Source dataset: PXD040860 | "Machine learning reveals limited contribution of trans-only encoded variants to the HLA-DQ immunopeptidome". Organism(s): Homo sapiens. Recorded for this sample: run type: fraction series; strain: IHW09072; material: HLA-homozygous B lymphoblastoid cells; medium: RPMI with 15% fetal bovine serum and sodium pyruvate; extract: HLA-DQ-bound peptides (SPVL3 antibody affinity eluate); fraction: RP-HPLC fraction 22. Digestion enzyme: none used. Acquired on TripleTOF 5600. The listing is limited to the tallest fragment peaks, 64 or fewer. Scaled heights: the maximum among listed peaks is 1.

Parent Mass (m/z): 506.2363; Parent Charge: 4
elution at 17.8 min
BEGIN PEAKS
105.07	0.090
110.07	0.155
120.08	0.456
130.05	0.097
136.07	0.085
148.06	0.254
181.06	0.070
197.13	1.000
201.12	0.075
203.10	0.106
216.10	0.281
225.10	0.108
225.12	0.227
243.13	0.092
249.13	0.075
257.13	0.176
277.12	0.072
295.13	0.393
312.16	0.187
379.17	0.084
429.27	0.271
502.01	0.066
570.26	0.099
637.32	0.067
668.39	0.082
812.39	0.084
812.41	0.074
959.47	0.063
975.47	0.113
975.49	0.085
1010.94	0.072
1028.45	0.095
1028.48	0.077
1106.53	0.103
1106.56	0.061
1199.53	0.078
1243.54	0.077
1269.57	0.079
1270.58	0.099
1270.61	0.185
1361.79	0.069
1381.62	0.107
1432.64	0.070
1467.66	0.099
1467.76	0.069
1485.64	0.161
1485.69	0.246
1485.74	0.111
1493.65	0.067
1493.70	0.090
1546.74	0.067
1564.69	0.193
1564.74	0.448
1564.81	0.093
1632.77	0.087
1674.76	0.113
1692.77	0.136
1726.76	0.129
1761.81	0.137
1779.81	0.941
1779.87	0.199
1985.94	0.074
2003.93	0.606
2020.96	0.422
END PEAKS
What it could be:
- EISQASHYFERHLEFE (0.99)
Modifications: none; Elemental formula: C91H128N24O29; Monoisotopic mass: 2020.9279 Da; Precursor error: -5.8 ppm; Explained intensity: 47%; Bond coverage: 10 of 15; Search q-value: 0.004; Protein: Interleukin-2 receptor subunit beta (IL2RB, P14784); Species: Homo sapiens; Observed mass: 2020.916 Da; Residues the ladder does not order: E1-I2, S6-H7, E10-H12, L13-E14
Fragment ions:
- y14, 1779.81
- Imm-F, 120.08
- y12, 1564.74
- y2, 295.13
- int(SQ), 216.10
- y1, 148.06
- b12, 1485.69
- b2-18, 225.12
- b3-18, 312.16
- Imm-H, 110.07
- y14-18, 1761.81
- y13, 1692.77
- y13-18, 1674.76
- int(SH), 225.10
- y8, 1106.53
- y9 M+1, 1270.58
- b12-18, 1467.66
- y1-18, 130.05
- b2, 243.13
- y11, 1493.70
- Imm-Y, 136.07
- y9, 1269.57
- y6-18, 812.41
- y2-18, 277.12
- y12-18, 1546.74
- y7, 959.47